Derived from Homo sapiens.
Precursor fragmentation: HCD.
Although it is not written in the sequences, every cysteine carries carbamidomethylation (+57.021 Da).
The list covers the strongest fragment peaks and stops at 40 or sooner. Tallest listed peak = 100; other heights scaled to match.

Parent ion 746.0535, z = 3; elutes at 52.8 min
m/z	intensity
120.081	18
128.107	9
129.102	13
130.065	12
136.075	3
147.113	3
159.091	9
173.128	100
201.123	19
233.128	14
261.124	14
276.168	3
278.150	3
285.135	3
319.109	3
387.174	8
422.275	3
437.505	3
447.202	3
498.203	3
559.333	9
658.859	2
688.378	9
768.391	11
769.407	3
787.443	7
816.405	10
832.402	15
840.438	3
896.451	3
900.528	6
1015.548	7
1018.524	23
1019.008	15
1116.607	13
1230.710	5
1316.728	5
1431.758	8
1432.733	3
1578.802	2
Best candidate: TVGGLETFDSLTDLVEHFKK, probability 99%
PTMs: none; Monoisotopic mass: 2235.1423 Da; Bonds covered: 13 of 19; Source protein: Tyrosine-protein phosphatase non-receptor type 6 (PTPN6, P29350); Protein positions: 177-196; Species: Homo sapiens; Precursor neutral mass: 2235.139 Da; Residues whose order the peaks leave open: T1-V2, G3-E6, S10-L11, F18-K19
Interpreted peaks:
immonium F: 120.081
y1-H2O+: 129.102
y1+: 147.113
a2+: 173.128
b2+: 201.123
internal FK: 276.168
internal HF: 285.135
y3+: 422.275
y4+: 559.333
y11++: 658.859
y5+: 688.378
y6+: 787.443
y14++: 840.438
y15-NH3++: 896.451
y7+: 900.528
y8+: 1015.548
y18++: 1018.524
y9+: 1116.607
y11+: 1316.728
y12+: 1431.758
y13+: 1578.802